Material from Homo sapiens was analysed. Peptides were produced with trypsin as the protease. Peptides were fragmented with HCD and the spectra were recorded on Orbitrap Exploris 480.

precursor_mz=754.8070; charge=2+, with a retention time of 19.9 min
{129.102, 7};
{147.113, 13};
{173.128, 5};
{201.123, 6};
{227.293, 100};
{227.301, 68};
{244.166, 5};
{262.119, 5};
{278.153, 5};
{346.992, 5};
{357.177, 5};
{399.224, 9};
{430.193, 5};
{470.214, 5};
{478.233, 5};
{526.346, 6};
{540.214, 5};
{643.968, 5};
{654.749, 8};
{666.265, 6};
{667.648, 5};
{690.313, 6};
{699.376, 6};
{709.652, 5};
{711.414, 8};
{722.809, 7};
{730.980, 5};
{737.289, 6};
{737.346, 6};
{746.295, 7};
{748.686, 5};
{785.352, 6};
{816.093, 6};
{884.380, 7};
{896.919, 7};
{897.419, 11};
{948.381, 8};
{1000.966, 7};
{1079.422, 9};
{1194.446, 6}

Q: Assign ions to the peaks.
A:
147.113 → y1
278.153 → y2
478.233 → y4
785.352 → y7
1079.422 → y9
540.214 → y9++
1194.446 → y10
654.749 → y11++
201.123 → b2
430.193 → b4
129.102 → y1-H2O
173.128 → a2
722.809 → prec-CH4SO++
746.295 → prec-NH3++

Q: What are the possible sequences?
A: LSNDM[+15.9949]M[+15.9949]GSYAEMK (confidence 99%)

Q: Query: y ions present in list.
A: y1, y2, y4, y7, y9, y10 and y11.

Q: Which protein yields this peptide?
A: Apolipoprotein B-100 (APOB, P04114), residues 1738 to 1750.

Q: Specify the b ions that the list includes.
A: b2 and b4.